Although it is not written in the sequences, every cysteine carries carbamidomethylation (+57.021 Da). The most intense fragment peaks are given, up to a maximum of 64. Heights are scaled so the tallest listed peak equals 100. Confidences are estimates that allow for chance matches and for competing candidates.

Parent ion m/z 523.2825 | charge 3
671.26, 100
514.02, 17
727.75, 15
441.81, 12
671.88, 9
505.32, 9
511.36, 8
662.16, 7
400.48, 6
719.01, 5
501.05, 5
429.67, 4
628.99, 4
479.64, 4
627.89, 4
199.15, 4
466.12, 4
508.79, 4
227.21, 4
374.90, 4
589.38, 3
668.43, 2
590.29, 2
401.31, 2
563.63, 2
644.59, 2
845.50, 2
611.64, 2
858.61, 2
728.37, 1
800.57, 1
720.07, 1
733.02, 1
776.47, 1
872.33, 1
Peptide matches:
1. ILSQEDYFDK[+8.0142]K[+8.0142]R[+10.0083] - 85%
PTMs: a heavy SILAC label on K10, a heavy SILAC label on K11 and a heavy SILAC label on R12 | Formula: C51[13C]18H108N10[15N]8O22 | Calculated mass: 1566.8252 Da | Share of listed intensity explained: 53% | Bonds covered: 2 of 11 | Observed mass: 1566.826 Da | Stretches of unproven order: S3-R12
Marked peaks: 441.81 (b4 or y6++), 662.16 (y10-H2O++), 671.26 (y10++), 727.75 (y11++)

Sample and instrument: The sample originates from Staphylococcus aureus subsp. aureus str. Newman. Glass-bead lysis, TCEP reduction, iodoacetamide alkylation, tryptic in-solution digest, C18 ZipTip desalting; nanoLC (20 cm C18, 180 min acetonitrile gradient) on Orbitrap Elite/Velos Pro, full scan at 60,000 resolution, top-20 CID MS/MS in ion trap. The proteins underwent trypsin digestion. Fragments were measured at unit resolution, so match them within 0.5 m/z.